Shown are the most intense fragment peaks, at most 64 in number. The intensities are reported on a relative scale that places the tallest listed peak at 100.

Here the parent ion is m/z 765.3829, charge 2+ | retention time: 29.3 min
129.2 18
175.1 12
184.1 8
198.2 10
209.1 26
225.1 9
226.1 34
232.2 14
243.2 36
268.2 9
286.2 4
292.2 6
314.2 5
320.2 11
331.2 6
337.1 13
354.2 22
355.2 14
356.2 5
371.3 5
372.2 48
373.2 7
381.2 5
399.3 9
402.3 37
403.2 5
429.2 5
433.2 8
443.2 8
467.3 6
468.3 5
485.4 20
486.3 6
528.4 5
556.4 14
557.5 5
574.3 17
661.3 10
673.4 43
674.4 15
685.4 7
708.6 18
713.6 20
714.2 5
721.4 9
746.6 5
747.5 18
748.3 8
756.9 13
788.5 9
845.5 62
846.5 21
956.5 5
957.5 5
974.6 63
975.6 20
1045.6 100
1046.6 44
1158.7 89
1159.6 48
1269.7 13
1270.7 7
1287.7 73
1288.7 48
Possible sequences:
- NKELAEGDVGDAVGR, probability 99%
Modified residues: none
Precursor mass error: +2.0 ppm
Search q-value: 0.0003
Observed mass: 1528.751 Da
Order not shown by the fragments: G10-D11
Fragment annotation: [(175.1, "y1"), (232.2, "y2"), (331.2, "y3"), (402.3, "y4"), (574.3, "y6"), (673.4, "y7"), (337.1, "y7++"), (788.5, "y8"), (845.5, "y9"), (974.6, "y10"), (1045.6, "y11"), (1158.7, "y12"), (1287.7, "y13"), (708.6, "y14++"), (243.2, "b2"), (372.2, "b3"), (485.4, "b4"), (556.4, "b5"), (685.4, "b6"), (1269.7, "y13-H2O"), (225.1, "b2-H2O"), (226.1, "b2-NH3"), (354.2, "b3-H2O"), (467.3, "b4-H2O"), (528.4, "a5"), (373.2, "b3 M+1"), (403.2, "y4 M+1"), (486.3, "b4 M+1"), (557.5, "b5 M+1"), (674.4, "y7 M+1"), (846.5, "y9 M+1"), (975.6, "y10 M+1"), (1046.6, "y11 M+1"), (1159.6, "y12 M+1"), (1288.7, "y13 M+1")]

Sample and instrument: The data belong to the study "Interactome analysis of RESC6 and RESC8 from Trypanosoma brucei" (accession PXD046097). Biological source: Trypanosoma brucei. Recorded for this sample: strain: procyclic form 29-13; material: mitochondrial extract; extract: streptavidin pulldown of biotinylated proteins; genotype: RESC8-TurboID, RESC14 RNAi. Digestion protease: trypsin. Instrument and fragmentation method: Orbitrap Fusion Lumos, HCD. Fragments were measured at unit resolution, so match them within 0.5 m/z.